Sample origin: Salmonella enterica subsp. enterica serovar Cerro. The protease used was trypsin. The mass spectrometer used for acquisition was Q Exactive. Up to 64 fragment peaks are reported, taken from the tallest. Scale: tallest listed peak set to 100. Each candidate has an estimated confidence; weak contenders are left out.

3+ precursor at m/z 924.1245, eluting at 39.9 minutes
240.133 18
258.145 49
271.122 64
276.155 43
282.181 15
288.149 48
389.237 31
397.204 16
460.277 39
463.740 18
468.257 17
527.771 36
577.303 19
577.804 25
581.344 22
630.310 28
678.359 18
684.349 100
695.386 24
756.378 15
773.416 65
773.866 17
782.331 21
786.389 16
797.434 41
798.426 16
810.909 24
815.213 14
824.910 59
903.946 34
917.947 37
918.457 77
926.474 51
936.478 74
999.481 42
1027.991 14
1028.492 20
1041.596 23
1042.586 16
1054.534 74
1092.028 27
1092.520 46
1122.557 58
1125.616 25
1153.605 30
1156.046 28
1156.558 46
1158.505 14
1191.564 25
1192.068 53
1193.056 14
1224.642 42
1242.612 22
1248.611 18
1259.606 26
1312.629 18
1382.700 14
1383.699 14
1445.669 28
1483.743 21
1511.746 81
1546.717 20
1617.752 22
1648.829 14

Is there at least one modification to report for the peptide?
Negative.

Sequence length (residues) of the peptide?
Peptide length = 24 residues.

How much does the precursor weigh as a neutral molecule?
M = (m/z − 1.00728) × 3 = 2769.352 Da.

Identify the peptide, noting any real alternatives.
MRPALDIEQVATGEHWYGQQALEK
Match probability: 99%

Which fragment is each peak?
258.145 y2-H2O, 271.122 b2-NH3, 276.155 y2, 282.181 int PAL, 288.149 b2, 389.237 y3, 397.204 int PALD, 460.277 y4, 463.740 b8++, 527.771 b9++, 577.303 b10++, 577.804 b10++ isotope, 630.310 y10++, 684.349 b6, 756.378 b14++, 773.416 y7, 773.866 y13++, 797.434 b7, 824.910 b15++, 917.947 b16++, 918.457 precursor-NH3+++, 926.474 b8, 936.478 y8, 999.481 b17++, 1027.991 b18++, 1028.492 b18++ isotope, 1054.534 b9, 1092.028 b19++, 1092.520 y19-H2O++, 1122.557 y9, 1153.605 b10, 1156.046 b20++, 1191.564 b21++, 1192.068 b21++ isotope, 1224.642 b11, 1259.606 y10, 1312.629 b23++, 1382.700 b13, 1383.699 b13 isotope, 1445.669 y12, 1511.746 b14, 1546.717 y13, 1617.752 y14, 1648.829 b15

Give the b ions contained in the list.
b2, b6, b7, b8, b9, b10, b11, b13, b14, b15, b16, b17, b18, b19, b20, b21 and b23.

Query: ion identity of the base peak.
Ion: b6. m/z: 684.349. Corresponds to the first 6 residues (MRPALD), charge 1+.

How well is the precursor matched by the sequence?
The error is -1.0 ppm relative to the theoretical m/z of 924.1254.

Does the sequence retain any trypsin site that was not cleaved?
No, none.